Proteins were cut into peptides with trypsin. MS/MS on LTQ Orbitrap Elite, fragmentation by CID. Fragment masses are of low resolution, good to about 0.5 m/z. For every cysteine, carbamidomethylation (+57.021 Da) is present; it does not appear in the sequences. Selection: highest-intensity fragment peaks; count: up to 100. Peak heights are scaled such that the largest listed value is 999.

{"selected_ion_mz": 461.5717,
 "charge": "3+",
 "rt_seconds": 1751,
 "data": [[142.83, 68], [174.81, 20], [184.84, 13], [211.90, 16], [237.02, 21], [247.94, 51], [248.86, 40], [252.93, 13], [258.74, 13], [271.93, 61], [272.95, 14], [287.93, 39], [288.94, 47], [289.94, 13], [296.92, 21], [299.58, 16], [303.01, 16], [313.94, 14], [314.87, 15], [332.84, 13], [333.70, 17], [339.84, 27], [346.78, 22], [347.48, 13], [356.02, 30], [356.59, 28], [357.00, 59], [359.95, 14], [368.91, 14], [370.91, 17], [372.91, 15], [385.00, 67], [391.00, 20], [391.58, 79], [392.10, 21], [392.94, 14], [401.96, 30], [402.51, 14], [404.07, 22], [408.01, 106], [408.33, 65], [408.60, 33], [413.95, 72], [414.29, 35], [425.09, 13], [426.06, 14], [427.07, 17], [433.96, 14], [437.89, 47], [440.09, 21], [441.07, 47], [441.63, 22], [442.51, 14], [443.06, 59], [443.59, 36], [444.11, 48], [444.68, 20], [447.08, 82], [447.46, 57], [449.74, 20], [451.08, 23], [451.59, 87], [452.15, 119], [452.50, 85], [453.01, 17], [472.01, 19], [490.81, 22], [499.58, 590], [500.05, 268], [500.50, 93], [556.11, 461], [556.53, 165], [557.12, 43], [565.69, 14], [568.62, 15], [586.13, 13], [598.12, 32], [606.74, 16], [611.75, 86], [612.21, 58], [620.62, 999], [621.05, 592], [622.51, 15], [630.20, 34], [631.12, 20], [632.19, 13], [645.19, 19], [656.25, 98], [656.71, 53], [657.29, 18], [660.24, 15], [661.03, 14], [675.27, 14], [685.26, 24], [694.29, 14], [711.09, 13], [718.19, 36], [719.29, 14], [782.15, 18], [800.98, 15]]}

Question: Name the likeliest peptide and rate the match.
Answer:
1. AAEISEALGTAHGR - 99%

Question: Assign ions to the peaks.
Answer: y12^2 (620.62) | y10^2 (499.58) | y11^2 (556.11) | y13^2 (656.25) | y12-H2O^2 (611.75) | y9-H2O^2 (447.08) | y8^2 (391.58) | b2 (142.83) | b4 (385.00) | b3 (271.93) | y6 (598.12) | y7^2 (356.02) | y4 (440.09)

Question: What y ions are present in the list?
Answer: y4, y6, y7, y8, y10, y11, y12 and y13.

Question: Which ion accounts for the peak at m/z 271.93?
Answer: m/z 271.93 represents b3, namely the first 3 residues (AAE), charge 1+.